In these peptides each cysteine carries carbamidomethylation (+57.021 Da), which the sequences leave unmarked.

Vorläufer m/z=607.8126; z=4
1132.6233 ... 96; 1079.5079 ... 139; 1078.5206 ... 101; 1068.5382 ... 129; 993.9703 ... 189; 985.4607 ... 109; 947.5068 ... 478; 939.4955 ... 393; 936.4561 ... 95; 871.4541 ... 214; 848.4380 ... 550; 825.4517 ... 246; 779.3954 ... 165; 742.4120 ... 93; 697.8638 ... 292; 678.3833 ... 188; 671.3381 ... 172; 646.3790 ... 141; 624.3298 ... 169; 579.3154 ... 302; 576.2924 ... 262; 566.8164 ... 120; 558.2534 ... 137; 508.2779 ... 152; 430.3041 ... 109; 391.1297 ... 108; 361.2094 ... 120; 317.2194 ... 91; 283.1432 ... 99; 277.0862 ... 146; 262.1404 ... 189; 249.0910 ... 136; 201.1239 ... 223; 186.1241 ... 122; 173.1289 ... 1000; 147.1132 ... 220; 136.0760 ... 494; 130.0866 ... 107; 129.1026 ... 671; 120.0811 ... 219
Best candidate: SIIKN(+0.98)GQEYFDGKVSDSELGIK
Est. probability: 98%
Monoisotopic mass: 2427.2169 Da
Intensity explained: 66%
Observed mass: 2427.221 Da
Stretches of unproven order: S1-I2, I3-K4, G6-Q7, G12-K13, S15-D16, S17-E18, G20-I21
Fragment annotation:
120.0811,F immonium
129.1026,y1-H2O
130.0866,y1-NH3
136.0760,Y immonium
147.1132,y1
173.1289,a2
186.1241,int(GK)
201.1239,b2
317.2194,y3
430.3041,y4
566.8164,y11²⁺
624.3298,y12²⁺
646.3790,y6
697.8638,y13²⁺
742.4120,b7
779.3954,y14²⁺
848.4380,y8
871.4541,b8
936.4561,y17²⁺
947.5068,y9
985.4607,y18-NH3²⁺
993.9703,y18²⁺
1132.6233,y11

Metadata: Organism of origin: Borreliella burgdorferi. Sample details: run type: fraction series; strain: B31-5A4; extract: total proteome, high pH reversed-phase fractionation; fraction: fraction 13.